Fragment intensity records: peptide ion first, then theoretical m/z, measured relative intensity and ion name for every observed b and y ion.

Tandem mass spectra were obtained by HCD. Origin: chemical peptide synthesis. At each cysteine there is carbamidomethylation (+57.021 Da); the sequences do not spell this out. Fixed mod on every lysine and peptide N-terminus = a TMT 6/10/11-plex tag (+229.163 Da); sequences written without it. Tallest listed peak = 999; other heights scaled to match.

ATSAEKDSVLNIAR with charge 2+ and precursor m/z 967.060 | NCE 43
175.1190 879 y1
246.1561 160 y2
301.2073 599 b1
359.2401 160 y3
402.2550 270 b2
473.2831 150 y4
489.2870 260 b3
560.3242 220 b4
581.3294 400 b7²⁺
586.3671 150 y5
624.8455 250 b8²⁺
674.3796 180 b9²⁺
685.4355 70 y6
689.3668 270 b5
730.9217 120 b10²⁺
766.4357 40 y12²⁺
772.4676 999 y7
787.9431 180 b11²⁺
887.4945 80 y8
1161.6516 120 b7
1244.7524 50 y9
1759.0002 50 b13

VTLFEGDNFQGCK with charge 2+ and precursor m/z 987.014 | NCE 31
329.2386 999 b1
376.2757 416 y1
430.2863 721 b2
536.3064 222 y2
543.3704 763 b3
593.3278 791 y3
690.4388 541 b4
715.8322 14 y10²⁺
721.3864 361 y4
819.4814 694 b5
822.8981 14 y12²⁺
868.4548 250 y5
876.5028 111 b6
982.4977 902 y6
991.5298 749 b7
1097.5247 125 y7
1105.5728 222 b8
1154.5461 721 y8
1252.6411 180 b9
1283.5887 472 y9
1380.6997 222 b10
1430.6572 569 y10
1437.7212 69 b11
1543.7412 236 y11
1597.7518 83 b12
1644.7889 569 y12

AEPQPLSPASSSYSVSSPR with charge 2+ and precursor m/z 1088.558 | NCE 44
175.1190 240 y1
272.1717 260 y2
301.2073 999 b1
359.2037 130 y3
430.2499 849 b2
446.2358 110 y4
527.3027 190 b3
545.3042 80 y5
632.3362 40 y6
655.3613 430 b4
752.4140 60 b5
795.3995 70 y7
865.4981 100 b6
882.4316 60 y8
952.5301 100 b7
969.4636 70 y9
1056.4956 70 y10
1127.5327 70 y11
1224.5854 240 y12
1311.6176 130 y13
1521.7544 170 y15
1746.8657 50 y17

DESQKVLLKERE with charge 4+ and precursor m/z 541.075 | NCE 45
148.0604 80 y1
304.1616 629 y2
345.1971 719 b1
395.7346 30 y4²⁺
433.2041 90 y3
452.2767 40 y5²⁺
474.2397 400 b2
491.6570 30 y8³⁺
508.8187 739 y6²⁺
523.7978 999 b5²⁺
558.3529 60 y7²⁺
561.2718 270 b3
563.3539 140 y10³⁺
573.3320 440 b6²⁺
577.0324 100 b9³⁺
606.3681 100 y11³⁺
620.0466 170 b10³⁺
629.8740 180 b7²⁺
686.4160 70 b8²⁺
689.3303 200 b4
736.9819 20 y8²⁺
790.4620 60 y4
903.5461 70 y5
1016.6302 90 y6
1115.6986 70 y7